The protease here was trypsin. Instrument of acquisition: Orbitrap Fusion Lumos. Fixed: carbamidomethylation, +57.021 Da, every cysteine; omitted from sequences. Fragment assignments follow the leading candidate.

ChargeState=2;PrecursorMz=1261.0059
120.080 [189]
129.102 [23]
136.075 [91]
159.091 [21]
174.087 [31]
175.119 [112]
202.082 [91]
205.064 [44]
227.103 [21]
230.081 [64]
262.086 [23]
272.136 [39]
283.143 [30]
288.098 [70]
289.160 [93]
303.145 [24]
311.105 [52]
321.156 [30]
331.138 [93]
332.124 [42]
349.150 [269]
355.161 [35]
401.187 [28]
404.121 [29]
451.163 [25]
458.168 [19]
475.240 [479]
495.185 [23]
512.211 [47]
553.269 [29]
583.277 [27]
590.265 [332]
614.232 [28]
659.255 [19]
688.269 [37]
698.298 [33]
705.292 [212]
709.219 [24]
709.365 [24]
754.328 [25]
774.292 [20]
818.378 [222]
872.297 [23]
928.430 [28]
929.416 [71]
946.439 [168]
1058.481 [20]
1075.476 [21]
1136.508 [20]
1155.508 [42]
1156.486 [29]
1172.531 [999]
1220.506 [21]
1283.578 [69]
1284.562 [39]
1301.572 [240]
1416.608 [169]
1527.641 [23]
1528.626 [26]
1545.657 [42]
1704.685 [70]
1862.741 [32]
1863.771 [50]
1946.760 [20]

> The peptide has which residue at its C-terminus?
Arginine, R.

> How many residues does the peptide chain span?
20 residues long.

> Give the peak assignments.
120.080: imm. F; 136.075: imm. Y; 159.091: imm. W; 174.087: a2; 175.119: y1; 202.082: b2; 205.064: internal-M(ox)G; 227.103: internal-EP; 262.086: internal-TC; 272.136: y2-NH3; 289.160: y2; 311.105: internal-YM(ox); 321.156: a3; 331.138: b3-H2O; 332.124: b3-NH3; 349.150: b3; 355.161: internal-PEQ; 404.121: internal-CQD; 475.240: y3; 495.185: b4-NH3; 512.211: b4; 590.265: y4; 659.255: b5; 688.269: y5-NH3; 698.298: internal-PEQLDD; 705.292: y5; 818.378: y6; 928.430: y7-H2O; 929.416: y7-NH3; 946.439: y7; 1075.476: y8; 1155.508: y9-NH3; 1172.531: y9; 1283.578: y10-H2O; 1284.562: y10-NH3; 1301.572: y10; 1416.608: y11; 1527.641: y12-NH3; 1704.685: y13; 1862.741: y15

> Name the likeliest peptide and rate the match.
NSFYM(ox)GTCQDEPEQLDDWNR - near certain, 99%

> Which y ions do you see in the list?
y1, y2, y3, y4, y5, y6, y7, y8, y9, y10, y11, y13 and y15.